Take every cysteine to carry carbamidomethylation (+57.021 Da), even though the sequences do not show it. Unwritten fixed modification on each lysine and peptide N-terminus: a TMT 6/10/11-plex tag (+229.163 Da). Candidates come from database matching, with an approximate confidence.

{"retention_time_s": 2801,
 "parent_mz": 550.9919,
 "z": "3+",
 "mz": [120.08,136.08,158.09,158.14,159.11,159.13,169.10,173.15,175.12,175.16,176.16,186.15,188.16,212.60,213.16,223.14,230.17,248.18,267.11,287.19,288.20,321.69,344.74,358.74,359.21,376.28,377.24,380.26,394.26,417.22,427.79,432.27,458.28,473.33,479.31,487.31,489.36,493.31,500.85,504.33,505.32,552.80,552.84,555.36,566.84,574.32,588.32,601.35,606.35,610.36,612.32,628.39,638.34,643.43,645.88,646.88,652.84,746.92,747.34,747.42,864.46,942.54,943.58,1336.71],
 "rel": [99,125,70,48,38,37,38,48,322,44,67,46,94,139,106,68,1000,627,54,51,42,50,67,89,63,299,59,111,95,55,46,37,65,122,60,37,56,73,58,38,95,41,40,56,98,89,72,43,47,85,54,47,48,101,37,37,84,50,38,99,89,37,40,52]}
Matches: {"EKAPTFSASVR": "99%"}
Modifications: only the fixed ones | Chemical formula: C68[13C]8H125N17[15N]2O21 | Calculated mass: 1649.9507 Da | Bond coverage: 8 of 10 | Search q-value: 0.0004 | Protein: Apoptotic chromatin condensation inducer in the nucleus (Acin1, Q9JIX8) | Precursor neutral mass: 1649.954 Da
Fragment matches: immonium F at 120.08; y1-NH3 at 158.09; y1 at 175.12; cleaved tag at 230.17; b2²⁺ at 358.74; b1 at 359.21; b3²⁺ at 394.26; b5²⁺ at 493.31; b6²⁺ at 566.84; b7-H2O²⁺ at 601.35; b7²⁺ at 610.36; b8²⁺ at 645.88; y10²⁺ at 646.88; y8 at 864.46

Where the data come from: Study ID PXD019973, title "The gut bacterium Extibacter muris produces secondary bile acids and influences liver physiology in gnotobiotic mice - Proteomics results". Source species: Mus musculus. Liver lysed in urea/CHAPS buffer, desalted, TMT-10-plex labelled; nano-UPLC (C18, 150 min gradient) on Q Exactive HF; search against mouse UniProt in ProteomeDiscoverer 2.2. The sample: material: liver. Proteins were digested with trypsin. Data were collected on Q Exactive HF.